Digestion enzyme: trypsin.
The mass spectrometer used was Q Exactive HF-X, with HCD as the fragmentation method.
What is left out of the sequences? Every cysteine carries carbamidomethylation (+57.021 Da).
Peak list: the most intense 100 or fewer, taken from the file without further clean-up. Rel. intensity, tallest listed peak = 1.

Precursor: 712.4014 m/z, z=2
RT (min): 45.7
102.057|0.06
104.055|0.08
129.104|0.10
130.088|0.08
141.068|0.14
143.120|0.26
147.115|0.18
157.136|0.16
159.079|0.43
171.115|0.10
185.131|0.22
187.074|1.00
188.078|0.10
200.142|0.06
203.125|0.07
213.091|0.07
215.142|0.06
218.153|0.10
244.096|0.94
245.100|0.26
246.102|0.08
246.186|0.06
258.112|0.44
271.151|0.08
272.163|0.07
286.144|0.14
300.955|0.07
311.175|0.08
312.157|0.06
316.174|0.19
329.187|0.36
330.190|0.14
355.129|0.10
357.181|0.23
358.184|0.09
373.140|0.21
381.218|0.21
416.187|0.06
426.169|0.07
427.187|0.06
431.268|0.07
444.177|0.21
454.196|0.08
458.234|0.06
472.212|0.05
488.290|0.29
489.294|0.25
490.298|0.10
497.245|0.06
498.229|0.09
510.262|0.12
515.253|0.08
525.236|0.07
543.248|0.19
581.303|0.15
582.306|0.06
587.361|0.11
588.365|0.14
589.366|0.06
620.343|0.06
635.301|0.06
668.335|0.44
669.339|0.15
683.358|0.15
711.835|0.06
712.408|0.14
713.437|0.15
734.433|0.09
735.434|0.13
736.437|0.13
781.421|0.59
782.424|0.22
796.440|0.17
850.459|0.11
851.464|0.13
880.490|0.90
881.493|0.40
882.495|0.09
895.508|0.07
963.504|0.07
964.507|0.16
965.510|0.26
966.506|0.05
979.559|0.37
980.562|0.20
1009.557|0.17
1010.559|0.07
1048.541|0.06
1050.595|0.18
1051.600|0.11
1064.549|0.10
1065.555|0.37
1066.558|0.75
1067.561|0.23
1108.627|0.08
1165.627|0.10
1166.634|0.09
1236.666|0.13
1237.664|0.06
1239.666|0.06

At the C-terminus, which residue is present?
Lysine, K.

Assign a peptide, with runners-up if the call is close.
AIMVNVLGQHVDK
Confidence in the match: confident
Next best: none close

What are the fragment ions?
y1 (147.115) | y6 (683.358) | y7 (796.440) | y8 (895.508) | y9 (1009.557) | y10 (1108.627) | y11 (1239.666) | y11^2 (620.343) | b2 (185.131) | b3 (316.174) | y1-H2O (129.104) | y1-NH3 (130.088) | a2 (157.136) | imm(M) (104.055) | y9 13C (1010.559)
Probable co-eluting peptide: DAGITNDFVGGQVK [z=2] - b2 (187.074) | b3 (244.096) | y2 (246.186) | b4 (357.181) | y4 (431.268) | b5 (458.234) | y5 (488.290) | y6 (587.361) | y7 (734.433) | y9 (963.504) | y10 (1064.549)